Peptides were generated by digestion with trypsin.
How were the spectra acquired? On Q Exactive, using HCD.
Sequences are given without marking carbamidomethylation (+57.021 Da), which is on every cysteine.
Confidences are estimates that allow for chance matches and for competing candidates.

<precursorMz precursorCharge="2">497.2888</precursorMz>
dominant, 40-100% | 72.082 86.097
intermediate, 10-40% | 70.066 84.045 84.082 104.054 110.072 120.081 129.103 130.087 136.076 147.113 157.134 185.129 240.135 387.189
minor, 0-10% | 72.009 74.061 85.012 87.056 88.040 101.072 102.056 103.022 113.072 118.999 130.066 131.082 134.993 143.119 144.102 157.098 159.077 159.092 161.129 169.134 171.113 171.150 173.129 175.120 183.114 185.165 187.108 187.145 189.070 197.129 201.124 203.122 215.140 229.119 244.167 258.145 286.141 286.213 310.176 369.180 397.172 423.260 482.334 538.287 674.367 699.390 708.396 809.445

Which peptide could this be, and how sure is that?
ALTGLDIYK [confident, 99%]

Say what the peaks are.
147.11: y1, 310.18: y2, 423.26: y3, 538.29: y4, 708.40: y6, 809.45: y7, 185.13: b2, 129.10: y1-H2O, 130.09: y1-NH3, 157.13: a2, 286.14: internal GLD, 387.19: internal TGLD, 74.06: T immonium, 84.08: K-NH3 immonium, 86.10: L/I immonium, 88.04: D immonium, 136.08: Y immonium

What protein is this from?
Corrinoid/iron-sulfur protein large subunit (acsC_1, A0A2C9CDH8, Kuenenia stuttgartiensis), residues 2 to 10 (other genes whose proteins hold it: 2).

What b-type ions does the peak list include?
b2.

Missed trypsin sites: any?
No.